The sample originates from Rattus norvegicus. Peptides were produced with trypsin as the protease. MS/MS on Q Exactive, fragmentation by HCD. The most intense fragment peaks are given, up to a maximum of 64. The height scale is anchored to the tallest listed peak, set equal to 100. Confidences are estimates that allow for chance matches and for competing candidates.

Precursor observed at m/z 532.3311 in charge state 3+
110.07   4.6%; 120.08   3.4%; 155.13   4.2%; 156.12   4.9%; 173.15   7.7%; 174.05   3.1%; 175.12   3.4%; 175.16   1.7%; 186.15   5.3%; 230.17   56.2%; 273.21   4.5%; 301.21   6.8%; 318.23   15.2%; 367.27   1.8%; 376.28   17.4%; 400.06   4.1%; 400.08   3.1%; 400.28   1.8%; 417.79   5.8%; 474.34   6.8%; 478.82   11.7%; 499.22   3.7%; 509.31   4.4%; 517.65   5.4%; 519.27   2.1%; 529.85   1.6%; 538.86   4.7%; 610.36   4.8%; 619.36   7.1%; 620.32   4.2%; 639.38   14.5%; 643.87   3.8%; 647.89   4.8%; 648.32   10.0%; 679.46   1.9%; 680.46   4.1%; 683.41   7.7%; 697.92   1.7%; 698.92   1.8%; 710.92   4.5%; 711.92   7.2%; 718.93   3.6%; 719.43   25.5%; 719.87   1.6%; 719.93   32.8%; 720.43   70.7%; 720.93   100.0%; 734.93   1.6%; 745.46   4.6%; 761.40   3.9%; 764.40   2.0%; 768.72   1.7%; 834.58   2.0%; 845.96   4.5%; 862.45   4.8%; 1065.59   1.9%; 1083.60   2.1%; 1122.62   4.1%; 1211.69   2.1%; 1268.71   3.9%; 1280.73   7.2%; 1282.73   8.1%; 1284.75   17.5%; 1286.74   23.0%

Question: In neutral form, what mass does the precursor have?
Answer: From (m/z − 1.00728) × 3 we get 1593.971 Da.

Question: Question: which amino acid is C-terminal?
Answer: Lysine, symbol K.

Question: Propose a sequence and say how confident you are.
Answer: [TMT6plex]-AW[Dioxidation]EITK[TMT6plex]K[TMT6plex]
ID confidence: high, 90%

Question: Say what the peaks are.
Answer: 230.17 = tag ion; 273.21 = a1; 301.21 = b1; 367.27 = y2 2+; 376.28 = y1; 417.79 = y3 2+; 474.34 = y4 2+; 519.27 = b2; 529.85 = y5-H2O 2+; 538.86 = y5 2+; 610.36 = b6 2+; 620.32 = a3; 639.38 = y6-NH3 2+; 647.89 = y6 2+; 648.32 = b3; 761.40 = b4; 834.58 = y3; 862.45 = b5

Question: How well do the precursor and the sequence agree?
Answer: Compared with the calculated m/z (532.3306), the error amounts to +1.0 ppm.

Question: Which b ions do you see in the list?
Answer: b1, b2, b3, b4, b5 and b6.

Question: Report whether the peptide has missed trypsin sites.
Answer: Total missed: 1 (after K6).